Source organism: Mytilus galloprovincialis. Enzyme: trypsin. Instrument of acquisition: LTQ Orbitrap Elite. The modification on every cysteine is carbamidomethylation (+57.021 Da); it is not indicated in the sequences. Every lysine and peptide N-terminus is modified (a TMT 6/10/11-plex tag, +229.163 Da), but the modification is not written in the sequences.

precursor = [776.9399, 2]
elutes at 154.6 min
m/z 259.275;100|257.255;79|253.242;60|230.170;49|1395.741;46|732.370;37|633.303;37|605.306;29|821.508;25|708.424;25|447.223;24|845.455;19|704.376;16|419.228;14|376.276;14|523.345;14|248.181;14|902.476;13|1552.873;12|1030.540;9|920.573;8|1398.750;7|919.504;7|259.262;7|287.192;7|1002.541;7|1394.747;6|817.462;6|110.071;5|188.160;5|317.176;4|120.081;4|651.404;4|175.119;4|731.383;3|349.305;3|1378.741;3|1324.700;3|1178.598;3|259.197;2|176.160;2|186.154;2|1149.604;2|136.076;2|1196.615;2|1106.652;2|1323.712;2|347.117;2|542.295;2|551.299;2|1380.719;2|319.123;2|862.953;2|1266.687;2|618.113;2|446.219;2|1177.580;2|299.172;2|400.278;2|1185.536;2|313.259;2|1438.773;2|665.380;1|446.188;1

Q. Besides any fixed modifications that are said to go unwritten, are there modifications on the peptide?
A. No, none to report.

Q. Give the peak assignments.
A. imm. F at 120.08 | intact tag at 230.17 | a1 at 259.20 | b1 at 287.19 | int. LGQ at 299.17 | y1 at 376.28 | a2 at 419.23 | int. CWV at 446.19 | b2 at 447.22 | y2 at 523.35 | a3 at 605.31 | b3 at 633.30 | y3 at 651.40 | a4 at 704.38 | y4 at 708.42 | b4 at 732.37 | a5 at 817.46 | y5 at 821.51 | b5 at 845.46 | b6 at 902.48 | y6 at 920.57 | a7 at 1002.54 | b7 at 1030.54 | y7 at 1106.65 | y8 at 1266.69 | precursor at 1552.87

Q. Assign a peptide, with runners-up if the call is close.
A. {"GCWVLGQFK": "99%"}